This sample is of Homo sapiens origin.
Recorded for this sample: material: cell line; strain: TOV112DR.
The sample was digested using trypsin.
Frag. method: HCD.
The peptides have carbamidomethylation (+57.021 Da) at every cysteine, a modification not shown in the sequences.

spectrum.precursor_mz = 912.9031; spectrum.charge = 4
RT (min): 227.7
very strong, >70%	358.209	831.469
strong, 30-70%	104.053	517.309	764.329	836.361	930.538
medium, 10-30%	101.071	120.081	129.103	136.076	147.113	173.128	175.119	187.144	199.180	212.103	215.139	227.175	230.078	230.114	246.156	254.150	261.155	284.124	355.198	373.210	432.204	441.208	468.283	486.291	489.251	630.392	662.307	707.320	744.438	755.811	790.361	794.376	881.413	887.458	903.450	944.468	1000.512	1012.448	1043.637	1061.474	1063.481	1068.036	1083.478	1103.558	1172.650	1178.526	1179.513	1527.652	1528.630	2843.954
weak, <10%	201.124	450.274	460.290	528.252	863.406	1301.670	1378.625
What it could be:
* ALHGEATNSMASDNQPEGMISESLDNLESMMPNK, probability 0.90
Modified residues: none | Calculated monoisotopic mass: 3647.5848 Da | Intensity explained: 43% | Backbone bonds with an ion: 15 of 33 | Protein match: Double-stranded RNA-specific adenosine deaminase (ADAR, P55265) | Species: Homo sapiens
Peak assignments:
358.209 y3
836.361 y7
764.329 b15^2
104.053 imm M
1178.526 y10
489.251 y4
707.320 y6
1061.474 y19^2
881.413 b9
1063.481 y9
129.103 y1-H2O
1527.652 b15
1083.478 b11
284.124 internal PEG
755.811 b15-NH3^2
101.071 imm Q
261.155 y2
432.204 b9-H2O^2
147.113 y1
794.376 b8
1179.513 b23^2
1012.448 b10
441.208 b9^2
1378.625 y12
863.406 b9-H2O